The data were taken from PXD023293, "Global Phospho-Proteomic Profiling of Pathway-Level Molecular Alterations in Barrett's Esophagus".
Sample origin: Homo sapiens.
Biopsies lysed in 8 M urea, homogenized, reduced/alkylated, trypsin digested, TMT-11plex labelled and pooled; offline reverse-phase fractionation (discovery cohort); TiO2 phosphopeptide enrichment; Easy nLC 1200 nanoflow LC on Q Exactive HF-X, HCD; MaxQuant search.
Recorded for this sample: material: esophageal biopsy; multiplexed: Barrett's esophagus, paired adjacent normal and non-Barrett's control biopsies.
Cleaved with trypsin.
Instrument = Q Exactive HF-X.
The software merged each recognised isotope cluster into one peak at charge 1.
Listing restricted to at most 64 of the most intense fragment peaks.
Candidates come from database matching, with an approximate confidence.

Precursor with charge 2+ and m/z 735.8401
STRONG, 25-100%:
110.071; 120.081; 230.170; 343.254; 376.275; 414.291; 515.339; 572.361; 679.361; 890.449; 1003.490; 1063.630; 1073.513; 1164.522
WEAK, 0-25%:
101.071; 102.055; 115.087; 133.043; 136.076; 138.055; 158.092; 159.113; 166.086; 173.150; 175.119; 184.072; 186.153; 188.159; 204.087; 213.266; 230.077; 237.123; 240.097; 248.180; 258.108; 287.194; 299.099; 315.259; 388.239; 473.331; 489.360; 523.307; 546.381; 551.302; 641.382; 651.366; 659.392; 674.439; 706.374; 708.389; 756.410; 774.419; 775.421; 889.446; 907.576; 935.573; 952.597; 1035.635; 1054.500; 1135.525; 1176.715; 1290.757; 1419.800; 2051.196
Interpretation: (tmt)-LATGSDDNC(cam)AAF, firm
PTMs: a TMT 6/10/11-plex tag on the N-terminus and carbamidomethylation on C9
Molecular formula: C58[13C]4H96N15[15N]O23S
Error: -0.2 ppm
Share of listed intensity explained: 39%
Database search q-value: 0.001
Protein: WD repeat-containing protein 1 (WDR1, O75083)
Protein positions: 162-173
Organism: Homo sapiens
Observed mass: 1469.666 Da
Peak annotations:
| m/z | ion |
|---|---|
| 230.170 | intact tag |
| 414.291 | b2 |
| 1003.490 | b8 |
| 515.339 | b3 |
| 343.254 | b1 |
| 572.361 | b4 |
| 120.081 | imm F |
| 133.043 | imm C(cam) |
| 166.086 | y1 |
| 889.446 | b7 |
| 774.419 | b6 |
| 659.392 | b5 |
| 756.410 | b6-H2O |
| 315.259 | a1 |
| 641.382 | b5-H2O |
| 237.123 | y2 |